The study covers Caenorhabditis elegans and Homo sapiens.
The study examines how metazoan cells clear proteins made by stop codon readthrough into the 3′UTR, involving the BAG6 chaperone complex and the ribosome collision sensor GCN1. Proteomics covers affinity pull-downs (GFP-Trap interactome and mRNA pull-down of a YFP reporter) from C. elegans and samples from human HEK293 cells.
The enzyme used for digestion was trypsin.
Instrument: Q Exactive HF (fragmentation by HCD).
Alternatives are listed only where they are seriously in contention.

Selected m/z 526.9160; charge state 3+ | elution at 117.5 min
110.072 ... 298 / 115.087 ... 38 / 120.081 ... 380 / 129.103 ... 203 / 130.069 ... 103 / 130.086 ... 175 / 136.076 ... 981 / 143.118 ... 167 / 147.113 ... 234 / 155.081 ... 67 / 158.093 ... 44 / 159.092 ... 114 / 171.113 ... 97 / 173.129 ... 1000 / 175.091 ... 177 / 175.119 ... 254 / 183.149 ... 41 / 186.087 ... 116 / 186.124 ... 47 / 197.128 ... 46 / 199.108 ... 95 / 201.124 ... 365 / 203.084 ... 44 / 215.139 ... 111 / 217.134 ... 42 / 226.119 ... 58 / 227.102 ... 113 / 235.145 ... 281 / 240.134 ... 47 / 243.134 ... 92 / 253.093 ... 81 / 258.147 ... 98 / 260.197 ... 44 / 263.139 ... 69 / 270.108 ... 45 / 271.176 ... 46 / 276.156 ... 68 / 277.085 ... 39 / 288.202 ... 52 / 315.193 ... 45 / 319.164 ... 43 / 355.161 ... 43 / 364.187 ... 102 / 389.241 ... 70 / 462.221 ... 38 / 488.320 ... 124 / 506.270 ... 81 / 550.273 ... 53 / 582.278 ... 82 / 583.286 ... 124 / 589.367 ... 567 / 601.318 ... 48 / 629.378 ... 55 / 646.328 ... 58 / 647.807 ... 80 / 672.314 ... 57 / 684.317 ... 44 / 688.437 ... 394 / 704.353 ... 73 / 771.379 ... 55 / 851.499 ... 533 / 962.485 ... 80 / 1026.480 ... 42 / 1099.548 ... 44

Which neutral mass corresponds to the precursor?
1577.726 Da, calculated as (m/z − 1.00728) × 3.

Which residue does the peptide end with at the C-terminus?
Lysine, i.e. K.

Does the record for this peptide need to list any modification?
Yes. The peptide carries the following: oxidation on M9.

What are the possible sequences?
* MANVHDFVM[+15.9949]ELEK	confident

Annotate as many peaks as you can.
147.113  y1
276.156  y2
389.241  y3
1026.480  y8
582.278  y9++
203.084  b2
129.103  y1-H2O
130.086  y1-NH3
258.147  y2-H2O
130.069  y2-NH3++
601.318  y5-CH4SO
962.485  y8-CH4SO
1099.548  y9-CH4SO
550.273  y9-CH4SO++
175.091  a2
110.072  immonium H
120.081  immonium F